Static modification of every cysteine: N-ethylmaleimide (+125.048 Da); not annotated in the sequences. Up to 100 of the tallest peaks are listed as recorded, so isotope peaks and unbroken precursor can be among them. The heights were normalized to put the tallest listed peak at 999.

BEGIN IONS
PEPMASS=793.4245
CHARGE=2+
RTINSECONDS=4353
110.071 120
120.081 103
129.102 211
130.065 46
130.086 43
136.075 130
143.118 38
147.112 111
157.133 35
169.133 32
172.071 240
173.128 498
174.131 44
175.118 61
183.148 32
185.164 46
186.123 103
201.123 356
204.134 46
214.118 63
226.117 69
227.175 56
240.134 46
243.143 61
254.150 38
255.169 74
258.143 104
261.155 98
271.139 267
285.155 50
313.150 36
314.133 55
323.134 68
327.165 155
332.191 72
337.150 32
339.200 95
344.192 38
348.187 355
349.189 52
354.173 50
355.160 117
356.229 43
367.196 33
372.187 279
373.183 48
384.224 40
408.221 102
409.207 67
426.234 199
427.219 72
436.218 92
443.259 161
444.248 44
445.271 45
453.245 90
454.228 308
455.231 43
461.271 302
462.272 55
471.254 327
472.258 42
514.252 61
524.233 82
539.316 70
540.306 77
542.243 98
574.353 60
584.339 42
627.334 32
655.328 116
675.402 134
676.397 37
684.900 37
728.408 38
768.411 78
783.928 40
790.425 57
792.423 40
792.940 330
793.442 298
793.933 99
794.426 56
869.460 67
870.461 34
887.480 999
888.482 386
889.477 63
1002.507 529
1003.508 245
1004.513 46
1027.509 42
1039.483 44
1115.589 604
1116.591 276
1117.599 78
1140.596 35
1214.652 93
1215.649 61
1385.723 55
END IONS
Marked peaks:
- y1-H2O, 129.102
- y1-NH3, 130.086
- y1, 147.112
- internal GN, 172.071
- a2, 173.128
- a2 isotope, 174.131
- y2-H2O, 186.123
- b2, 201.123
- y2, 204.134
- internal NV, 214.118
- internal II, 227.175
- b3-H2O, 240.134
- y3-H2O, 243.143
- b3, 258.143
- y3, 261.155
- internal GNV, 271.139
- internal LGN, 285.155
- internal PDT, 314.133
- a4, 344.192
- y4, 348.187
- y4 isotope, 349.189
- b4-H2O, 354.173
- b4-NH3, 355.160
- b4, 372.187
- internal LGNV, 384.224
- internal PDTI, 427.219
- y5-H2O, 443.259
- y9++, 444.248
- b5-H2O, 453.245
- b5-NH3, 454.228
- b5-NH3 isotope, 455.231
- y5, 461.271
- y5 isotope, 462.272
- b5, 471.254
- b5 isotope, 472.258
- y6, 574.353
- b6, 584.339
- internal PDTIIS, 627.334
- y7, 675.402
- y8, 790.425
- y9, 887.480
- y9 isotope, 888.482
- y10, 1002.507
- y10 isotope, 1003.508
- y10 2nd isotope, 1004.513
- y11, 1115.589
- y11 isotope, 1116.591
- y11 2nd isotope, 1117.599
- y12, 1214.652
- y12 isotope, 1215.649
- y14, 1385.723
Candidate peptides:
  SLGNVIDPDTIISGGK, very strong, 99%
Monoisotopic mass: 1584.8359 Da
Explained intensity: 69%
Bond coverage: 14 of 15
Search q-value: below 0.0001
Taxon: Rattus norvegicus
Residues whose order the peaks leave open: S1-L2

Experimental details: Sample organism: Rattus norvegicus. Sample details: material: cardiac mitochondria; treatment: ex vivo ischemia-reperfusion; medium: hyperglycemic Krebs-Henseleit buffer. The proteins underwent trypsin digestion. Instrument for these spectra: Q Exactive HF.